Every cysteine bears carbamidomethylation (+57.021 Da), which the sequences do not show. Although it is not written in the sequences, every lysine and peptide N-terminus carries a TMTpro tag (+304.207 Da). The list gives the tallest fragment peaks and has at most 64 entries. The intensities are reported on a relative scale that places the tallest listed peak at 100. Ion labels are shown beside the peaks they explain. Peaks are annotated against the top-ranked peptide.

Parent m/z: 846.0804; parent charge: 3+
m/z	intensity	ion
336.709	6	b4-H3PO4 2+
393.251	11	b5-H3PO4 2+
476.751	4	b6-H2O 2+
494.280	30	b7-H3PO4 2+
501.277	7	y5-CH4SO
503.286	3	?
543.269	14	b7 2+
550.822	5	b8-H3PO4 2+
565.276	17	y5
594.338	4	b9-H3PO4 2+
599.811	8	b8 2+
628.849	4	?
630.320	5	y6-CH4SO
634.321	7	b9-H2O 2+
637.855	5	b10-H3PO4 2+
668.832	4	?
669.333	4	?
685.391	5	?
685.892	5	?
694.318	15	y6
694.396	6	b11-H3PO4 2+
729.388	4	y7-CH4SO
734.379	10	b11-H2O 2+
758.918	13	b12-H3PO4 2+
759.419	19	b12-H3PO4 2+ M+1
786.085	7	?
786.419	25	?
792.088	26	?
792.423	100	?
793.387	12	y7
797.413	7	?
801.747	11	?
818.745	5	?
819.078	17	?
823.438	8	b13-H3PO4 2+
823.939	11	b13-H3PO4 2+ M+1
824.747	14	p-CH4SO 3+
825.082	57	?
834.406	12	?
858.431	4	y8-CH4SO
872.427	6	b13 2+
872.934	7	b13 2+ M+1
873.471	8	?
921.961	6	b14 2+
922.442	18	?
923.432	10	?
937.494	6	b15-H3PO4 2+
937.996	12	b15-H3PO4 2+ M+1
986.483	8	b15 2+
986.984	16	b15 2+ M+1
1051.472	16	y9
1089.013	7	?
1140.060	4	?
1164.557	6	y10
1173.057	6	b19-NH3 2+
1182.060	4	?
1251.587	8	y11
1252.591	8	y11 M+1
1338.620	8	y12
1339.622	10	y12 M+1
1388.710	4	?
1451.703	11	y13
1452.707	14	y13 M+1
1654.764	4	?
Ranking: {"ARAS[+79.9663]LSDLSSLEEVEGM[+15.9949]SVR": "near certain"}
Mods: phosphorylation on S4 and oxidation on M17
Calculated monoisotopic mass: 2535.2212 Da
Error: -0.7 ppm
Matched intensity: 53%
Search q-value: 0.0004
Measured neutral mass: 2535.219 Da

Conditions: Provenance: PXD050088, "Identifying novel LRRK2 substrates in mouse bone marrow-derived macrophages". The analysed material came from Mus musculus. Sample conditions: material: bone marrow-derived macrophages. Peptides were produced with trypsin as the protease. The spectra come from Orbitrap Eclipse, and fragmentation was by CID.